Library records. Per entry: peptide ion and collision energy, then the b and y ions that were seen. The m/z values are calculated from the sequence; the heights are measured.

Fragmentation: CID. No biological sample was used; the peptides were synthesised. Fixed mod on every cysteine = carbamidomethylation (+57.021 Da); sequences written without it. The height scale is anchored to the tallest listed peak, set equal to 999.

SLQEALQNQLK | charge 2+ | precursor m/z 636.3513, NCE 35
201.123	57	b2
260.197	156	y2
315.682	14	y5^2
329.182	240	b3
372.224	32	y6^2
388.255	136	y3
407.743	6	y7^2
458.225	275	b4
472.264	28	y8^2
502.298	999	y4
529.262	521	b5
536.293	961	y9^2
592.835	118	y10^2
630.357	492	y5
642.346	164	b6
743.441	831	y6
770.404	576	b7
814.478	605	y7
884.447	155	b8
943.521	535	y8
1012.506	238	b9
1071.579	115	y9
1125.590	594	b10
1184.663	10	y10

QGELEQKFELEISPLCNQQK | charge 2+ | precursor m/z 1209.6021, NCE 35
403.230	10	y3
428.214	4	b4
517.273	34	y4
557.257	16	b5
665.345	1	y11^2
677.304	82	y5
685.315	17	b6
729.867	2	y12^2
766.386	6	b13^2
790.388	33	y6
803.401	4	y13^2
813.410	35	b7
867.448	50	y14^2
871.454	62	b15^2
887.440	672	y7
931.477	227	y15^2
951.469	6	b16^2
960.479	31	b8
974.472	999	y8
995.999	20	y16^2
1008.491	6	b17^2
1052.541	180	y17^2
1072.520	156	b18^2
1087.556	313	y9
1089.521	86	b9
1117.062	25	y18^2
1136.549	129	b19^2
1145.573	107	y19^2
1216.599	120	y10
1329.683	252	y11
1331.648	79	b11
1444.732	130	b12
1458.726	171	y12
1531.764	92	b13
1605.794	224	y13
1628.817	3	b14
1733.889	51	y14
1741.901	15	b15
1861.948	48	y15
1901.931	11	b16
1990.990	6	y16

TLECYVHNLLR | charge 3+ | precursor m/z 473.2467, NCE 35
144.605	1	y2^2
175.119	7	y1
201.147	1	y3^2
215.139	274	b2
258.169	1	y4^2
288.203	11	y2
326.698	46	y5^2
344.182	33	b3
401.287	8	y3
452.205	11	b7^2
457.764	38	y7^2
504.212	5	b4
509.227	4	b8^2
515.330	35	y4
537.779	160	y8^2
565.769	1	b9^2
602.301	999	y9^2
622.311	1	b10^2
652.389	34	y5
658.843	177	y10^2
667.276	9	b5
751.457	10	y6
766.344	4	b6
903.403	1	b7
914.521	11	y7
1017.446	1	b8
1074.551	1	y8
1130.530	1	b9

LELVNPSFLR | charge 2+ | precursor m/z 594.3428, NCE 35
175.119	7	y1
243.134	327	b2
288.203	55	y2
310.182	5	y5^2
356.218	308	b3
367.203	26	y6^2
435.271	67	y3
455.286	315	b4
473.279	236	y8^2
522.303	37	y4
537.801	39	y9^2
569.329	333	b5
619.356	892	y5
666.382	19	b6
733.399	999	y6
753.414	25	b7
832.468	434	y7
900.483	32	b8
945.552	612	y8
1013.567	35	b9
1074.594	14	y9

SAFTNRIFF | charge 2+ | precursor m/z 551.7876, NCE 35
159.076	6	b2
166.086	79	y1
306.145	43	b3
313.155	778	y2
339.172	4	b6^2
395.714	40	b7^2
399.219	5	y6^2
407.193	42	b4
426.239	40	y3
469.248	334	b8^2
472.753	473	y7^2
508.272	13	y8^2
521.235	18	b5
582.340	34	y4
677.337	72	b6
696.383	81	y5
790.421	999	b7
797.430	153	y6
937.489	286	b8
944.499	95	y7
1015.536	1	y8

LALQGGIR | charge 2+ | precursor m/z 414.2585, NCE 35
175.119	42	y1
185.128	411	b2
265.656	19	y5^2
288.203	19	y2
298.213	164	b3
322.198	999	y6^2
345.224	87	y3
357.716	41	y7^2
402.246	691	y4
426.271	145	b4
483.293	34	b5
530.305	639	y5
540.314	10	b6
643.389	955	y6
653.398	34	b7
714.426	164	y7

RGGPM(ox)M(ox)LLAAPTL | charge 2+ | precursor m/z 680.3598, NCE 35
214.130	1	b2
233.150	27	y2
271.151	1	b3
330.202	458	y3
331.641	2	b6^2
368.204	1	b4
388.183	3	b7^2
401.239	127	y4
444.725	7	b8^2
472.277	40	y5
480.244	41	b9^2
515.240	6	b5
515.762	116	b10^2
564.289	55	b11^2
585.361	19	y6
614.812	141	b12^2
662.275	46	b6
698.445	5	y7
775.359	31	b7
845.480	4	y8
888.443	153	b8
959.480	277	b9
992.516	1	y9
1030.517	999	b10
1089.568	1	y10
1127.570	1	b11
1146.590	3	y11
1228.618	1	b12

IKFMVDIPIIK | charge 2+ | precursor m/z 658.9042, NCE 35
242.186	134	b2
260.197	21	y2
373.281	7	y3
389.255	126	b3
399.260	8	y7^2
424.241	1	b7^2
470.334	210	y4
520.295	47	b4
529.309	6	b9^2
538.315	8	y9^2
583.418	244	y5
602.362	261	y10^2
619.364	123	b5
698.445	269	y6
734.391	153	b6
797.513	231	y7
847.475	156	b7
928.554	293	y8
944.527	6	b8
1057.611	48	b9
1075.622	999	y9
1170.696	81	b10
1203.717	4	y10

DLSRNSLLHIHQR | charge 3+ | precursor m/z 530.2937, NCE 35
175.119	62	y1
220.622	28	y3^2
229.118	17	b2
277.164	51	y4^2
293.651	1	b5^2
303.178	116	y2
316.150	19	b3
337.167	48	b6^2
345.693	475	y5^2
393.709	40	b7^2
402.235	140	y6^2
440.236	999	y3
450.251	22	b8^2
458.777	30	y7^2
472.251	56	b4
502.293	98	y8^2
518.780	959	b9^2
553.320	832	y4
559.315	42	y9^2
575.322	330	b10^2
586.294	24	b5
637.365	18	y10^2
643.852	167	b11^2
673.326	152	b6
680.881	111	y11^2
690.379	439	y5
707.881	155	b12^2
737.423	12	y12^2
786.410	301	b7
803.464	87	y6
899.495	651	b8
916.548	3	y7
1003.580	5	y8
1036.553	26	b9
1149.637	29	b10

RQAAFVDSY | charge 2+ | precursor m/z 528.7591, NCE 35
182.081	310	y1
269.113	380	y2
285.167	45	b2
337.193	49	b6^2
356.204	47	b3
384.140	423	y3
394.706	50	b7^2
427.241	292	b4
438.222	703	b8^2
483.209	280	y4
574.310	623	b5
630.277	211	y5
673.378	999	b6
701.314	36	y6
772.351	36	y7
788.405	658	b7
875.437	765	b8

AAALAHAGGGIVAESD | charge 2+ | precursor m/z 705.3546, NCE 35
214.119	5	b3
221.077	120	y2
327.203	33	b4
332.182	82	b8^2
350.119	82	y3
389.204	9	b10^2
398.240	40	b5
421.157	155	y4
495.280	199	b12^2
520.225	312	y5
530.799	179	b13^2
535.299	56	b6
542.257	18	y12^2
595.320	590	b14^2
598.799	175	y13^2
606.336	98	b7
633.309	37	y6
634.318	118	y14^2
638.836	999	b15^2
663.357	85	b8
669.836	91	y15^2
690.330	112	y7
720.379	57	b9
747.352	42	y8
777.400	46	b10
804.373	46	y9
875.411	45	y10
890.484	599	b11
989.553	820	b12
1012.469	86	y11
1060.590	421	b13
1083.506	85	y12
1189.632	245	b14
1196.591	20	y13
1267.628	6	y14

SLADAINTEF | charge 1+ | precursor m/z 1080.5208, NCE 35
387.187	29	b4
396.177	12	y3
458.225	139	b5
510.219	75	y4
571.309	387	b6
623.304	108	y5
685.352	198	b7
694.341	55	y6
786.399	431	b8
809.368	73	y7
880.405	390	y8
915.442	999	b9
993.489	1	y9

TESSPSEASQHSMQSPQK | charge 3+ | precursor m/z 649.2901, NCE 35
230.132	1	y4^2
231.098	77	b2
275.171	1	y2
318.130	16	b3
372.224	3	y3
403.197	1	y7^2
405.162	10	b4
459.256	6	y4
471.727	7	y8^2
535.756	2	y9^2
579.272	16	y10^2
587.315	8	y5
589.246	5	b6
614.757	29	b12^2
614.791	29	y11^2
679.312	5	y12^2
680.278	1	b13^2
718.289	8	b7
718.355	8	y6
722.828	21	y13^2
744.307	1	b14^2
771.354	279	y14^2
787.823	1	b15^2
789.326	2	b8
805.387	10	y7
814.870	117	y15^2
858.386	999	y16^2
876.358	1	b9
900.379	5	b17^2
922.908	10	y17^2
942.446	9	y8
1004.417	1	b10
1141.476	1	b11
1157.537	1	y10
1228.508	1	b12
1228.574	1	y11